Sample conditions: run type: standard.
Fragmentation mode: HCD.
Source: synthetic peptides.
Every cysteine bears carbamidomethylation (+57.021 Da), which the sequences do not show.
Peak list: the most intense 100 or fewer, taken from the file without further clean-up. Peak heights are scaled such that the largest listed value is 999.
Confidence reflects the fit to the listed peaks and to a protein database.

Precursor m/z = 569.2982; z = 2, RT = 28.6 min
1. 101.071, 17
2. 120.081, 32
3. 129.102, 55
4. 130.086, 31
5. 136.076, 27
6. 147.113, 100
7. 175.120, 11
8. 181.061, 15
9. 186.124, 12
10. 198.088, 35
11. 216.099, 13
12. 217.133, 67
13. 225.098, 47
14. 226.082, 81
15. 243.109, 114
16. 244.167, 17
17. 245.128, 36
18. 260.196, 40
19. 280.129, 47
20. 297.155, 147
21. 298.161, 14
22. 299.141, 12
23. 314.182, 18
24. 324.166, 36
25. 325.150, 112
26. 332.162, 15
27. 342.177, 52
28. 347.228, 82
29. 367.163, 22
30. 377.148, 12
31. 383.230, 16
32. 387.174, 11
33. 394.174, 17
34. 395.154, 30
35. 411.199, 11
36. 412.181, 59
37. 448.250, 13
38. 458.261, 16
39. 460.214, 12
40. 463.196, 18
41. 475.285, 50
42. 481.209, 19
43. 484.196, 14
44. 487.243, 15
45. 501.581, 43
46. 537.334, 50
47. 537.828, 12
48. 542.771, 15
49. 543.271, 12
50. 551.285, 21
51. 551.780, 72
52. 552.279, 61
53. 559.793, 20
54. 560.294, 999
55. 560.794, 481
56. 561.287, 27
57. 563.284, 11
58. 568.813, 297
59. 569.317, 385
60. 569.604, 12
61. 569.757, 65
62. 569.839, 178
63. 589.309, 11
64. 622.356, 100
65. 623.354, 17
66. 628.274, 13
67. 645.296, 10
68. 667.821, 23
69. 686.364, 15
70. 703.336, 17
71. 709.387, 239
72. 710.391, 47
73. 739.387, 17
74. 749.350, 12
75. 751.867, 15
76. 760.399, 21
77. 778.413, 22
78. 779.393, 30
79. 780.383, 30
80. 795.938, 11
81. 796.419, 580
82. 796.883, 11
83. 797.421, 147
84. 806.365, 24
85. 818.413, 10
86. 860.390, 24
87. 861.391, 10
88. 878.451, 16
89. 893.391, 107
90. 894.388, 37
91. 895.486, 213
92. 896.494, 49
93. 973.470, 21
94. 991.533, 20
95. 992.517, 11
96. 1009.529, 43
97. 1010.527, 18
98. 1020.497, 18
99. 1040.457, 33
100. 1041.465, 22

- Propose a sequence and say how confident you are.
  QNVSSFQSLK, probability 99%

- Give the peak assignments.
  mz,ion
560.29,parent-H2O++
796.42,y7
560.79,parent-H2O++ isotope
709.39,y6
895.49,y8
797.42,y7 isotope
243.11,b2
325.15,b3-NH3
622.36,y5
147.11,y1
347.23,y3
226.08,b2-NH3
412.18,b4-NH3
129.10,y1-H2O
342.18,b3
475.29,y4
896.49,y8 isotope
225.10,b2-H2O
710.39,y6 isotope
1009.53,y9
260.20,y2
324.17,b3-H2O
198.09,int QS-H2O
120.08,imm(F)
130.09,y1-NH3
779.39,y7-NH3
860.39,b8-H2O
778.41,y7-H2O
973.47,b9-H2O
1010.53,y9 isotope
314.18,a3
623.35,y5 isotope
101.07,a1
458.26,y4-NH3
448.25,y8++
216.10,int QS
411.20,b4-H2O
645.30,b6-H2O
861.39,b8-H2O isotope

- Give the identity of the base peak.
  The annotation at m/z 560.294 is parent-H2O++, which stands for the whole peptide after loss of water.